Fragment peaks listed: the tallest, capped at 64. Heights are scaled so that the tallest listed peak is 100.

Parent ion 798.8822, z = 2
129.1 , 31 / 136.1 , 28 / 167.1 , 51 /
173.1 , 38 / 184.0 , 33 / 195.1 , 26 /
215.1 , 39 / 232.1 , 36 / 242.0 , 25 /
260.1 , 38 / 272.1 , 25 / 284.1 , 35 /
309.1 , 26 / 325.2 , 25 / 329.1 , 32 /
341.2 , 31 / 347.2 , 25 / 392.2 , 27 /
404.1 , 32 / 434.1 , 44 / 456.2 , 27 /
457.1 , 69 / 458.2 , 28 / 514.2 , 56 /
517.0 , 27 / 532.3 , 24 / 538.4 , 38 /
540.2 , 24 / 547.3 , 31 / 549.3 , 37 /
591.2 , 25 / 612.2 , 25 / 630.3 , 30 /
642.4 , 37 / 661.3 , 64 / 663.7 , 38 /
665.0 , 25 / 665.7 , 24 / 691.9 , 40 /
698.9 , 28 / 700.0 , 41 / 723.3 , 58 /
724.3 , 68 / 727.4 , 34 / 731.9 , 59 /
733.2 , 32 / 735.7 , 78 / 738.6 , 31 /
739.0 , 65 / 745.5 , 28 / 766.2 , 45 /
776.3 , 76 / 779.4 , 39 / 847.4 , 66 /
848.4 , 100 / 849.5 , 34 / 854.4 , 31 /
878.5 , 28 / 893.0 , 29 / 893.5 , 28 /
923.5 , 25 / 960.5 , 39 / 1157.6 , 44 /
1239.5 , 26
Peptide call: QMVDYLAN[+0.9840]NLSEAK (prob. 95%); QMVDYLANN[+0.9840]LSEAK (prob. 5%)
Mods: deamidation on N8
Precursor mass error: -0.2 ppm
Matched intensity: 27%
Bonds covered: 8 of 13
Measured neutral mass: 1595.750 Da
Order taken from the database: Q1-M2, V3-Y5, E12-K14
What each peak is, taking the likeliest candidate:
ion	m/z
y3	347.2
y4	434.1
y5	547.3
y6	661.3
y7	776.3
y8	847.4
y9	960.5
b2	260.1
y1-H2O	129.1
b2-H2O	242.0
b3-H2O	341.2
b4-H2O	456.2
b4-NH3	457.1
a2	232.1
imm. Y	136.1
b4-NH3 isotope	458.2

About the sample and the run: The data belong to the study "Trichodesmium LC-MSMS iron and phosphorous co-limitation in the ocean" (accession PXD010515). Biological source: Trichodesmium erythraeum IMS101. Sample conditions: strain: IMS101. The digesting enzyme was trypsin. The instrument was Orbitrap Fusion. Fragment tolerance: 0.5 m/z.